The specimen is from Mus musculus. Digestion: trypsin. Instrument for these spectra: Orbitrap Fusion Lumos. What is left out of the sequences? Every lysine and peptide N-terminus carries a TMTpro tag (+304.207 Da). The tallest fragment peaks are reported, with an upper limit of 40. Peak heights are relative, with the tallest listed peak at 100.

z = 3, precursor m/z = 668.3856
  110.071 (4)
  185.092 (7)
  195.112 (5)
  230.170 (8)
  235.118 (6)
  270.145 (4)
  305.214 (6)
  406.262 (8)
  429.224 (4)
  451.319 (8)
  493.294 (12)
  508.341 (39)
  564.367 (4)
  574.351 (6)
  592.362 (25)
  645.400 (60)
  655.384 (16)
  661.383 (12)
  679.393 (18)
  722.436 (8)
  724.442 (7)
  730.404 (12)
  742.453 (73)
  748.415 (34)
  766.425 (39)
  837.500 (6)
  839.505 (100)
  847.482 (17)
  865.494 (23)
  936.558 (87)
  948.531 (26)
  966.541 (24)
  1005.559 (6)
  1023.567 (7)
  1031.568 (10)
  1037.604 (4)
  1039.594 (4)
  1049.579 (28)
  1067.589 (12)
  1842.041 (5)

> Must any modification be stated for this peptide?
No modifications to list.

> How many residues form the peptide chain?
The peptide has 14 residues.

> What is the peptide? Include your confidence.
#1 TSVSSVTTPPPHGK [confident]

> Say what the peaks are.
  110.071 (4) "immonium H"
  185.092 (7) "none"
  195.112 (5) "internal PP"
  230.170 (8) "none"
  235.118 (6) "internal PH"
  270.145 (4) "none"
  305.214 (6) "tag ion"
  406.262 (8) "b1"
  429.224 (4) "internal PPPH"
  451.319 (8) "y1"
  493.294 (12) "b2"
  508.341 (39) "y2"
  564.367 (4) "a3"
  574.351 (6) "b3-H2O"
  592.362 (25) "b3"
  645.400 (60) "y3"
  655.384 (16) "none"
  661.383 (12) "b4-H2O"
  679.393 (18) "b4"
  722.436 (8) "none"
  724.442 (7) "y4-H2O"
  730.404 (12) "none"
  742.453 (73) "y4"
  748.415 (34) "none"
  766.425 (39) "b5"
  837.500 (6) "a6"
  839.505 (100) "y5"
  847.482 (17) "b6-H2O"
  865.494 (23) "b6"
  936.558 (87) "y6"
  948.531 (26) "b7-H2O"
  966.541 (24) "b7"
  1005.559 (6) "none"
  1023.567 (7) "none"
  1031.568 (10) "none"
  1037.604 (4) "y7"
  1039.594 (4) "a8"
  1049.579 (28) "b8-H2O"
  1067.589 (12) "b8"
  1842.041 (5) "none"

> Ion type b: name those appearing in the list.
b1, b2, b3, b4, b5, b6, b7 and b8.

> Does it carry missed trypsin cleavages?
There are none.

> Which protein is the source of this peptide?
Isoform 2 of Voltage-dependent L-type calcium channel subunit beta-1 (Cacnb1, Q8R3Z5-2), residues 241 to 254 (not unique: other genes encoding it, 3).